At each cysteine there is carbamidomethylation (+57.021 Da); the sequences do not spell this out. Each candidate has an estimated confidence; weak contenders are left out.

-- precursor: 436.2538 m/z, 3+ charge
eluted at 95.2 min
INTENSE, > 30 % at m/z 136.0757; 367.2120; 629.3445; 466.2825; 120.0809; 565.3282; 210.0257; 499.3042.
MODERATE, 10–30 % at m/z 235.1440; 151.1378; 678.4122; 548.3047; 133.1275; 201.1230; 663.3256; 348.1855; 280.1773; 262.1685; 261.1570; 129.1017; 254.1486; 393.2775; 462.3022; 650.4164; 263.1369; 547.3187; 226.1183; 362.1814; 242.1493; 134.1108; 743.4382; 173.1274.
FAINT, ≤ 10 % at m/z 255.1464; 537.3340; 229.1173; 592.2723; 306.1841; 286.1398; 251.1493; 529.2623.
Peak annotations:
- imm(Y), 136.08
- y3, 367.21
- y5, 629.34
- y4, 466.28
- imm(F), 120.08
- b5, 565.33
- YV-CO internal, 235.14
- y1, 151.14
- b6, 678.41
- b5-NH3, 548.30
- y1-H2O, 133.13
- LD-CO internal, 201.12
- y2, 280.18
- y2-H2O, 262.17
- b3, 393.28
- a6, 650.42
- YV internal, 263.14
- b5-H2O, 547.32
- y1-NH3, 134.11
- a5, 537.33
- LD internal, 229.12
- LDG internal, 286.14
Proposed peptides:
#1 K(+4)FLDGIYVSEK(+4) | 0.99
Modifications: a SILAC label on K1 and a SILAC label on K11 | Bonds covered: 7 of 10 | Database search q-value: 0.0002 | Measured neutral mass: 1305.740 Da | Order taken from the database: K1-L3, D4-G5

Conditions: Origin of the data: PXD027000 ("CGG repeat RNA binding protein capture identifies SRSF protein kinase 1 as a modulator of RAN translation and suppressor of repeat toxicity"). This one is from Homo sapiens. Experimental condition: strain: HEK293T; material: cells; extract: FLAG pull-down of PP7-tagged RNA. Digestion of the proteins employed trypsin. The peptide ions were fragmented by HCD; the mass spectrometer was Orbitrap Fusion.